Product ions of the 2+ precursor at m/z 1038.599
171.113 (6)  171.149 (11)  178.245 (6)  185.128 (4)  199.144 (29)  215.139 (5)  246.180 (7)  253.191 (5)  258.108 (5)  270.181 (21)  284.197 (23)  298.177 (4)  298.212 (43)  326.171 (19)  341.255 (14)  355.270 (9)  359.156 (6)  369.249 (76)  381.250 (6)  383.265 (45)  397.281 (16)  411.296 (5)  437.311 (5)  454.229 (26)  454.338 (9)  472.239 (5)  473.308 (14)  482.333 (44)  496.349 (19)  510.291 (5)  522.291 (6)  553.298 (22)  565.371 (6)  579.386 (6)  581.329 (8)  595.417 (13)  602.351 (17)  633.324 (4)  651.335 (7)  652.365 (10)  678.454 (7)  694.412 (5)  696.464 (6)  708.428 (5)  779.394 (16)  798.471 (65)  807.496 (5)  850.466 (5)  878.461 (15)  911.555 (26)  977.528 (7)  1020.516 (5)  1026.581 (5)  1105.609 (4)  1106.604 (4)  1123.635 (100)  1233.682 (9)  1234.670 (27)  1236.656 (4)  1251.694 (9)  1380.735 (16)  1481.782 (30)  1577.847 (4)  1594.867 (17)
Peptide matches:
#1 VVVAILTEQPDLPVEQVVK [confident, 99%]
Modified residues: none
Monoisotopic mass: 2075.1878 Da
Share of listed intensity explained: 84%
Bond coverage: 14 of 18
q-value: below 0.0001
Protein match: Holliday junction branch migration complex subunit RuvA (ruvA, A0A2M8M817)
Protein's organism: Prevotella intermedia
Order not fixed by the main ion series: P13-V14, Q16-V17, V18-K19
Peaks accounted for: int(VA) (171.113), a2 (171.149), int(AI) (185.128), b2 (199.144), int(LT) (215.139), y2 (246.180), int(EQ) (258.108), int(VVA) (270.181), int(VAI) (284.197), b3 (298.212), int(PDL) (326.171), a4 (341.255), int(TEQ) (359.156), b4 (369.249), int(VVAI) (383.265), int(VAIL) (397.281), int(QPDL) (454.229), a5 (454.338), int(LTEQ) (472.239), y4 (473.308), b5 (482.333), int(PDLPV) (522.291), int(PVEQV) (553.298), b6 (595.417), y5 (602.351), int(PDLPVE) (651.335), int(PVEQVV) (652.365), b7-H2O (678.454), b7 (696.464), y7 (798.471), b8-H2O (807.496), y8 (911.555), y9 (1026.581), y10-NH3 (1106.604), y10 (1123.635), y11-H2O (1233.682), y11-NH3 (1234.670), y11 (1251.694), y12 (1380.735), y13 (1481.782), y14-NH3 (1577.847), y14 (1594.867)

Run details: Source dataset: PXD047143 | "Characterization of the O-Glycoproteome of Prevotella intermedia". The origin of the sample is Prevotella intermedia ATCC 25611 = DSM 20706. The proteins had been digested by trypsin. Source instrument: Orbitrap Fusion Lumos.